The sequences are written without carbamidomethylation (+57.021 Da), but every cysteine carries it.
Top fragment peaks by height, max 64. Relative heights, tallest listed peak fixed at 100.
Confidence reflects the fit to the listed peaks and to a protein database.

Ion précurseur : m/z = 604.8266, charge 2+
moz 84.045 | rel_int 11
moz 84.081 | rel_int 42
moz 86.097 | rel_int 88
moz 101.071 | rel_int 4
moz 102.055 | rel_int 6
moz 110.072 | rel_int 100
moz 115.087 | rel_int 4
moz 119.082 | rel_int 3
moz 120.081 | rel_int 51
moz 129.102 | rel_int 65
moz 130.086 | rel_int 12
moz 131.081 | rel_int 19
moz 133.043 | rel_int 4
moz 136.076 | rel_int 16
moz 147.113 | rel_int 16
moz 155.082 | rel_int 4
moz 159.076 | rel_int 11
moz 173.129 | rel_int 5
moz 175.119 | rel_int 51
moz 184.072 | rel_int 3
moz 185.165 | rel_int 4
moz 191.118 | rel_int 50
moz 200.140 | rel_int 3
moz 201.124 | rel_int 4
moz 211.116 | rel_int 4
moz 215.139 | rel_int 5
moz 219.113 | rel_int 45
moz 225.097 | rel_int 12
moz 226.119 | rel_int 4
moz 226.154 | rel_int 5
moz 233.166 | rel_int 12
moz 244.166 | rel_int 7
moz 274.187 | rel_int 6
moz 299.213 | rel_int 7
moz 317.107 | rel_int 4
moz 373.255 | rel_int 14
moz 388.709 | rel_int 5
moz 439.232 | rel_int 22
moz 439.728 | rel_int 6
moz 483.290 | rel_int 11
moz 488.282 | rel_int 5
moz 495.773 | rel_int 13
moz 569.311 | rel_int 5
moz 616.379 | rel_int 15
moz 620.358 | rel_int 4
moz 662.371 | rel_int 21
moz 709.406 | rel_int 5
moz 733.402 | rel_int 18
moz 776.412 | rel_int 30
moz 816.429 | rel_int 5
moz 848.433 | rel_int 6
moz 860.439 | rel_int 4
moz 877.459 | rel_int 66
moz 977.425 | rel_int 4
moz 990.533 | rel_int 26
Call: AFITCKDVVR (confident, 99%)
Calculated monoisotopic mass: 1207.6383 Da
Cleavages seen: 9 of 9
From protein: Uncharacterized protein (DPMN_006176, A0A9D4RXI0)
Location: 12-21
Protein's organism: Dreissena polymorpha
Measured neutral mass: 1207.639 Da
Order taken from the database: none
Peaks accounted for:
ion	m/z
y1 +R	175.119
y2 +V	274.187
y3 +V	373.255
y4 +D	488.282
y5 +K	616.379
y6 +C	776.412
y6²⁺	388.709
y7 +T	877.459
y7²⁺	439.232
y8 +I	990.533
y8²⁺	495.773
y9²⁺ +F	569.311
b2 +AF	219.113
y7-NH3	860.439
a2	191.118
internal IT	215.139
immonium K-NH3	84.081
immonium L/I	86.097
immonium F	120.081
immonium C(cam)	133.043

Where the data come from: Taxon: Dreissena polymorpha. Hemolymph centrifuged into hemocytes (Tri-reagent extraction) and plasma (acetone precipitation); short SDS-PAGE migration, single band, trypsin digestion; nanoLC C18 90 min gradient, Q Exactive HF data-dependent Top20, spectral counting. Cleaved with trypsin. Recorded on Q Exactive HF.